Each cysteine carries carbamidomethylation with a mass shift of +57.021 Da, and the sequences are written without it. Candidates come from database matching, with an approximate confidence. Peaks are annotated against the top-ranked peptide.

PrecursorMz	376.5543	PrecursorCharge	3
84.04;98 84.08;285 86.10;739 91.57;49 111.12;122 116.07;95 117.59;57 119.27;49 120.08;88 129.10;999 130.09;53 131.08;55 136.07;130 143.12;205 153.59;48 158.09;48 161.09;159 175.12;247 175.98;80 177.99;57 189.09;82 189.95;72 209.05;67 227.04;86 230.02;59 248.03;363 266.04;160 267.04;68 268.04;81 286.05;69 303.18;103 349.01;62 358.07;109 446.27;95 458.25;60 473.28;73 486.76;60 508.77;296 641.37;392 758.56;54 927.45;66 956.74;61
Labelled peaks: [(175.12, "y1 +R"), (303.18, "y3 +GA"), (473.28, "y5 +GL"), (641.37, "y7 +PA"), (189.09, "b2 +TS"), (158.09, "y1-NH3"), (161.09, "a2"), (84.08, "K-NH3 immonium"), (86.10, "L/I immonium")]
Top hit: TSGLKPAGLGAR (fairly confident)
Molecular formula: C48H86N16O15 | Explained intensity: 34% | Backbone bonds with an ion: 5 of 11 | Protein: Aminomethyltransferase (gcvT, A0A0K2G6S5) | Location: 217-228 | Measured neutral mass: 1126.641 Da | Order not fixed by the main ion series: T1-S2, G3-K5, P6-A7, G8-L9, G10-A11

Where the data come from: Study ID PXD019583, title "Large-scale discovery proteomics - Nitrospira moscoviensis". Source species: Nitrospira moscoviensis. Recorded for this sample: run type: fraction series; strain: M-1; genome: NZ_CP011801.1; material: cells; medium: NOB mineral salts medium with nitrite; setting: membrane bioreactor, steady state; extract: soluble protein fraction, high pH reversed-phase fractionated; fraction: high pH fraction 5. Protease used: trypsin. The instrument used was Q Exactive.